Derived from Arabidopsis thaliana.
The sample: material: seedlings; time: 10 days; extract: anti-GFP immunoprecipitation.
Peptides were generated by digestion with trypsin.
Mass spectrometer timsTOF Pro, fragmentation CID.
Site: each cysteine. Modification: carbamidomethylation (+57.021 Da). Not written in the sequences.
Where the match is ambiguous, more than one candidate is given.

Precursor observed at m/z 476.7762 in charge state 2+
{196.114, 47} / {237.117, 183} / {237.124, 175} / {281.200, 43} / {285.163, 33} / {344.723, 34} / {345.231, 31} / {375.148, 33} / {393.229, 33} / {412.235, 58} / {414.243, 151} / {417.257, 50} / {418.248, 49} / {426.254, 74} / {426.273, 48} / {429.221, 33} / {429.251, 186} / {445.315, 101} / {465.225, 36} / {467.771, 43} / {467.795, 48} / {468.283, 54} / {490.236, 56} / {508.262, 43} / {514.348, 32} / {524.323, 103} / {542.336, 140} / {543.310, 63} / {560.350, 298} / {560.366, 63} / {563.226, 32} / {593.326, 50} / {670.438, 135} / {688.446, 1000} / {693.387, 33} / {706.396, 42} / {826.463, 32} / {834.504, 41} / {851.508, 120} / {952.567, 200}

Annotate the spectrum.
y_4 = 445.315, y_5 = 560.350, y_6 = 688.446, y_6 2+ = 344.723, y_7 = 851.508, y_7 2+ = 426.254, y_5-H2O = 542.336, y_5-NH3 = 543.310, y_6-H2O = 670.438, y_7-H2O 2+ = 417.257, b_4-H2O = 490.236, a_2 = 237.124, p-H2O 2+ = 467.771, internal KDGK = 429.251

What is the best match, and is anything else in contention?
TYKDGKLK
Estimated probability: 98%
Alternative assignments: none